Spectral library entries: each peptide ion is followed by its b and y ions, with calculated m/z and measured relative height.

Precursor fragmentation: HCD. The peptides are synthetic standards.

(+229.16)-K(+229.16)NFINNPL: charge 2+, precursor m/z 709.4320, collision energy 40
229.15:100.0 (y2)
538.34:68.0 (b5^2)
481.32:35.0 (b4^2)
595.36:33.0 (b6^2)
701.47:19.0 (b2)
848.54:19.0 (b3)
587.43:15.0 (b1)
1075.67:14.0 (b5)
961.62:8.0 (b4)
1189.71:8.0 (b6)
343.20:3.0 (y3)
132.10:1.0 (y1)

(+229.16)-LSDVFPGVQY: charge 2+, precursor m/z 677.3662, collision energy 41
545.31:100.0 (b3)
644.38:51.0 (b4)
791.45:41.0 (b5)
945.52:20.0 (b7)
182.08:9.0 (y1)
343.25:7.0 (b1)
888.50:5.0 (b6)
430.29:4.0 (b2)
563.28:3.0 (y5)
310.14:2.0 (y2)